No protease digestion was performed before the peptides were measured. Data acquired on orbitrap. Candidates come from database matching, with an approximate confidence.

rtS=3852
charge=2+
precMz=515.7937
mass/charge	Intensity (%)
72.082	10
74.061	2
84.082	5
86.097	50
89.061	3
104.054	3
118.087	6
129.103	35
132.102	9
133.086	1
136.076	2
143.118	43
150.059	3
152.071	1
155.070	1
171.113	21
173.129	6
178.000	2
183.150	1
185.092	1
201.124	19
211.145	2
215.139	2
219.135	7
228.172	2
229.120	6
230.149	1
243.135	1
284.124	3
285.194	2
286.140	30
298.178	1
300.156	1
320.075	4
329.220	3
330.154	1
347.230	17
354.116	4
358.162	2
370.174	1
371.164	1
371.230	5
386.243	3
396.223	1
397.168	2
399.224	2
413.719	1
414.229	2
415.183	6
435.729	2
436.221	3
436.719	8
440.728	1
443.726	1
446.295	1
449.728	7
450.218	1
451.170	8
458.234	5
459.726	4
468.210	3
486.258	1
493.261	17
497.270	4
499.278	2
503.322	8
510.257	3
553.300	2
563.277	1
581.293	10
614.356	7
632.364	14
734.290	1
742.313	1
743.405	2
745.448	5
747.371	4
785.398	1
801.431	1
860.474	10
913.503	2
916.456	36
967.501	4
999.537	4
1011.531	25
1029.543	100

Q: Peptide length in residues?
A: 10 amino acid residues.

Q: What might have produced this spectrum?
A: GLDIEGVKTV
Confidence in the match: 99%

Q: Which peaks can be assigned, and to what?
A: 72.082 [V immonium], 74.061 [T immonium], 84.082 [K-NH3 immonium], 86.097 [L/I immonium], 118.087 [y1], 143.118 [a2], 171.113 [b2], 201.124 [y2-H2O], 219.135 [y2], 285.194 [int GVK], 286.140 [b3], 300.156 [int IEG], 329.220 [y3-H2O], 347.230 [y3], 358.162 [int DIE], 371.230 [a4], 386.243 [int GVKT], 399.224 [b4], 415.183 [int DIEG], 446.295 [y4], 503.322 [y5], 510.257 [b5-H2O], 614.356 [y6-H2O], 632.364 [y6], 745.448 [y7], 860.474 [y8], 913.503 [b9]

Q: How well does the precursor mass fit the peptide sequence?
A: The deviation from the calculated m/z of 515.7926 is +2.2 ppm.

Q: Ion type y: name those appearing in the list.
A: y1, y2, y3, y4, y5, y6, y7 and y8.

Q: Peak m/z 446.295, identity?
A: m/z 446.295 is identified as y4, representing the last 4 residues (VKTV), charge 1+.

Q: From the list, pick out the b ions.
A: b2, b3, b4 and b9.